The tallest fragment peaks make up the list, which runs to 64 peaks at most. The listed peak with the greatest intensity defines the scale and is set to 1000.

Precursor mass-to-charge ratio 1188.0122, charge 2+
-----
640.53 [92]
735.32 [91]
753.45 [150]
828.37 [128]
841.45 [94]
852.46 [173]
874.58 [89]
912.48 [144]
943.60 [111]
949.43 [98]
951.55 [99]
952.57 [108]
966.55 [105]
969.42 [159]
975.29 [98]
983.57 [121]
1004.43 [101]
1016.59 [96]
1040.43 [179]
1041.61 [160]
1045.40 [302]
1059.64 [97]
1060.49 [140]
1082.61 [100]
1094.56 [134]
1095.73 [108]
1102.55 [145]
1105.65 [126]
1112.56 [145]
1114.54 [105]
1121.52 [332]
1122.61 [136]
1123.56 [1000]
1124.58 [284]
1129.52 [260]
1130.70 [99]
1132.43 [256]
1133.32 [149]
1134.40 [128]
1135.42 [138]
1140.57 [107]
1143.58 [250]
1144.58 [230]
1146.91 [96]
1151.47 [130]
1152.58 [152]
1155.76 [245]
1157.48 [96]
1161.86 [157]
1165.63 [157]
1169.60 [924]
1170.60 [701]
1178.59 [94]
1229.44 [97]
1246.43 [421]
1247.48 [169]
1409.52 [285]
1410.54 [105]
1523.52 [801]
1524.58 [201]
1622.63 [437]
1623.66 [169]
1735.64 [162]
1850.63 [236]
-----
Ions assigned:
- b8-H2O, 735.32
- b8, 753.45
- y7, 828.37
- b9, 852.46
- b10-NH3, 949.43
- b10, 966.55
- y9, 1045.40
- y19 2+, 1060.49
- b11-NH3, 1112.56
- b11, 1129.52
- b11 isotope, 1130.70
- y10, 1132.43
- y10 isotope, 1133.32
- y11-NH3, 1229.44
- y11, 1246.43
- y11 isotope, 1247.48
- y12, 1409.52
- y12 isotope, 1410.54
- y13, 1523.52
- y13 isotope, 1524.58
- y14, 1622.63
- y14 isotope, 1623.66
- y15, 1735.64
- y16, 1850.63
Candidates:
* SPALGVDIVNYNSGC[+57.0215]NENEADH | confident
Modifications: carbamidomethylation on C15; Calculated mass: 2374.0132 Da; Mass error: -1.4 ppm; Explained intensity: 40%; Bonds covered: 10 of 21; Cleavage: one end was not made by the enzyme; Order not shown by the fragments: S1-A3, L4-V6, G14-C15, N16-H22

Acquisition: The sample: run type: standard; material: synthetic tryptic peptide pool. Instrument: Orbitrap Fusion ETD; fragmentation: CID. MS2 resolution: low (0.5 m/z tolerance). Material: synthetic peptides.